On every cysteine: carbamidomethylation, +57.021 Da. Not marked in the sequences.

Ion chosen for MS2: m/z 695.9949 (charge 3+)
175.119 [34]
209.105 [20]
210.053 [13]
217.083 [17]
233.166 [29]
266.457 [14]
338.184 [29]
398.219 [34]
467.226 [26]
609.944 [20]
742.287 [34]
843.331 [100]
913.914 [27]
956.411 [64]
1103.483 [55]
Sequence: LFHAEQEKFLTCDEYR 99%
Mods: only the fixed ones
Formula: C93H136N24O29S
Calculated mass: 2084.9626 Da
Mass error: +0.1 ppm
Matched intensity: 82%
Protein match: Inositol 1,4,5-trisphosphate-gated calcium channel ITPR3 (Itpr3, P70227)
Protein positions: 243-258
Neutral mass: 2084.963 Da
Order not fixed by the main ion series: L1-H3, A4-K8, C12-D13
Matched peaks: y1 = 175.12, y2 = 338.18, y3 = 467.23, y5 = 742.29, y6 = 843.33, y7 = 956.41, y8 = 1103.48, b3 = 398.22, a2 = 233.17, internal HA = 209.11

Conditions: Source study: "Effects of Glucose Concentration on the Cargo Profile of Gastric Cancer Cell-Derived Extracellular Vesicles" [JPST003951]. The material is from Mus musculus. Sample conditions: strain: GAN-KP gastric cancer cells; material: extracellular vesicles from conditioned medium. The protein sample was treated with trypsin for digestion. Source instrument: Q Exactive.